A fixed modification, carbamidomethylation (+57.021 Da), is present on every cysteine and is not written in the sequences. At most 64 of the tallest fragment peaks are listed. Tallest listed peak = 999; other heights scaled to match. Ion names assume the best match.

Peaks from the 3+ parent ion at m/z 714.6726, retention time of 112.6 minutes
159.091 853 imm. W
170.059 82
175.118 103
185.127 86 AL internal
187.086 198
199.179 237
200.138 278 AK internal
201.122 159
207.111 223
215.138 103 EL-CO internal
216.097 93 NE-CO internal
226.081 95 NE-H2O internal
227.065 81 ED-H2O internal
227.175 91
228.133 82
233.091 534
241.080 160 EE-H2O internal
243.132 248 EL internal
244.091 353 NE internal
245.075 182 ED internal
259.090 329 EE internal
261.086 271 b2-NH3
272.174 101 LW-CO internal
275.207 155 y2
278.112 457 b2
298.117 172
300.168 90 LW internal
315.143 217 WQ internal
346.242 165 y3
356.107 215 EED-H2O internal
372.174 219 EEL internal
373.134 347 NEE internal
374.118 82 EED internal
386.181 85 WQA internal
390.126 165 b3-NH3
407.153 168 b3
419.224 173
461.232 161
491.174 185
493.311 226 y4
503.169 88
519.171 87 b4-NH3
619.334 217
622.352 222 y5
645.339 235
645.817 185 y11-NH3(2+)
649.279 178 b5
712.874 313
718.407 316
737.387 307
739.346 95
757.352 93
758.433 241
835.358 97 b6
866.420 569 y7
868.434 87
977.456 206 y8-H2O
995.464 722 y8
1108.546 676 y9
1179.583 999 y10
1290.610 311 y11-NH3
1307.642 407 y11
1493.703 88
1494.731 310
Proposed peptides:
* YNEELWQALEEDEFAKK [confident]
PTMs: none; Elemental formula: C97H140N22O33; Error: +0.3 ppm; Cleavages seen: 12 of 16; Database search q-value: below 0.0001

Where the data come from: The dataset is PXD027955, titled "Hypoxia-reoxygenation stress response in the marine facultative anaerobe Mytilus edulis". The sample under study is from Mytilus edulis. Sample conditions: material: digestive gland mitochondria; extract: phosphoprotein enrichment; treatment: normoxic control. Digest: trypsin. Acquisition was done on Q Exactive.